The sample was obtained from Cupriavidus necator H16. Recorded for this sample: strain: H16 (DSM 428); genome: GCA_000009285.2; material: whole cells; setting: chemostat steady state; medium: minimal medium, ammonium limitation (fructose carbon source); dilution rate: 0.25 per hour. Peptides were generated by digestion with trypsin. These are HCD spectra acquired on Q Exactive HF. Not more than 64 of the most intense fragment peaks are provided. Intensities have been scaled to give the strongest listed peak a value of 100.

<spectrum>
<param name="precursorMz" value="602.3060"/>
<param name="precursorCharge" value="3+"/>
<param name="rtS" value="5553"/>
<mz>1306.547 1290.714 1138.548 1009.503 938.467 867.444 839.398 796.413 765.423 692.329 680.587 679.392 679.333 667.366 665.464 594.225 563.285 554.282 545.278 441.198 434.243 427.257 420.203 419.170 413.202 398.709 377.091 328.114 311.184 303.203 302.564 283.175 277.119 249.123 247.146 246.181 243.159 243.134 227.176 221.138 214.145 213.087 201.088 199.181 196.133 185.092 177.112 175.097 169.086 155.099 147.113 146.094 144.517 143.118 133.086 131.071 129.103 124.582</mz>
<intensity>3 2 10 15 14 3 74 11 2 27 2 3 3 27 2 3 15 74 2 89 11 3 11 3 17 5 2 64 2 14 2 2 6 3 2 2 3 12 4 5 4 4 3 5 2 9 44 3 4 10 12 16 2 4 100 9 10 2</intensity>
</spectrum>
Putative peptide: [Delta:H(2)C(2)]-DADLIIEAVFEEMGVK
Certainty: probable, 90%
PTMs: an acetaldehyde adduct on the N-terminus
Calculated mass: 1803.8965 Da
Mass error: -0.2 ppm
Backbone bonds with an ion: 14 of 15
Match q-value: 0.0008
Organism: Cupriavidus necator
Neutral mass: 1803.896 Da
Stretches of unproven order: D1-A2
Peak labels:
| m/z | ion |
|---|---|
| 129.103 | y1-H2O |
| 147.113 | y1 |
| 185.092 | a2 |
| 199.181 | int(LI-CO) |
| 201.088 | int(EA) |
| 213.087 | b2 |
| 227.176 | int(LI) |
| 243.134 | int(IE) |
| 246.181 | y2 |
| 247.146 | int(VF) |
| 249.123 | int(FE-CO) |
| 277.119 | int(FE) |
| 303.203 | y3 |
| 328.114 | b3 |
| 413.202 | a4 |
| 420.203 | y7^2+ |
| 427.257 | int(IIEA) |
| 434.243 | y4 |
| 441.198 | b4 |
| 545.278 | y5-H2O |
| 554.282 | b5 |
| 563.285 | y5 |
| 667.366 | b6 |
| 692.329 | y6 |
| 796.413 | b7 |
| 839.398 | y7 |
| 867.444 | b8 |
| 938.467 | y8 |
| 1009.503 | y9 |
| 1138.548 | y10 |